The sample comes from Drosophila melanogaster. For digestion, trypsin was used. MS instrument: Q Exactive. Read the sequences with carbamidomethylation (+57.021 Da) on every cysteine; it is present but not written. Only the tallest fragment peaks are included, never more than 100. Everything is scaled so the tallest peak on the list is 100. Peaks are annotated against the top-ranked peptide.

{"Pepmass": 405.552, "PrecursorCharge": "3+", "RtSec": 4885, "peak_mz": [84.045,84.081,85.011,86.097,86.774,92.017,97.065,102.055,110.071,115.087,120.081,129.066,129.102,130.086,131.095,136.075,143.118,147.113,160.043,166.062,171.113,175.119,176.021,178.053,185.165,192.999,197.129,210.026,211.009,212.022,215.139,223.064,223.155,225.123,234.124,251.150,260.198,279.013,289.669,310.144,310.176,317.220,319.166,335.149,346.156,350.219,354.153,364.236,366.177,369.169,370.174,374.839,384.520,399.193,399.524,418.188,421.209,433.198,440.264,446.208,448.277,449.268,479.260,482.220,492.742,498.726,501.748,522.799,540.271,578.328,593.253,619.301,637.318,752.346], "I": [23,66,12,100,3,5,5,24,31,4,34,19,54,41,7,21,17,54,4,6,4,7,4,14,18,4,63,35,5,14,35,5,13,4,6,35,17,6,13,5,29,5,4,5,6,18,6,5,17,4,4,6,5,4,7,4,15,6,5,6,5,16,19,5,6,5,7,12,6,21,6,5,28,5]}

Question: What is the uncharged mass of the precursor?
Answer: The m/z less the proton mass (1.00728), all multiplied by 3, is 1213.634 Da.

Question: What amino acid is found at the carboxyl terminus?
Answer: It is lysine (K).

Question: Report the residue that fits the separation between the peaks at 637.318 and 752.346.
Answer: Peak-to-peak difference 115.028; matches aspartate (D), residue mass 115.027.

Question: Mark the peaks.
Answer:
147.113  y1 +K
310.176  y2 +Y
540.271  y4 +TE
637.318  y5 +P
319.166  y5^2
752.346  y6 +D
501.748  y8^2 +HI
350.219  b3 +VLH
578.328  b5 +ID
289.669  b5^2
129.102  y1-H2O
130.086  y1-NH3
421.209  y3-H2O
492.742  y8-H2O^2
185.165  a2
364.236  LHI internal
366.177  HID internal
479.260  LHID internal
84.045  imm. E-H2O
84.081  imm. K-NH3
86.097  imm. L/I
102.055  imm. E
110.071  imm. H
136.075  imm. Y

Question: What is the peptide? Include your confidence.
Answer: VLHIDPTEYK, 99%

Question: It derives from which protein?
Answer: Coatomer subunit alpha (alphaCOP, O77285), residues 588 to 597.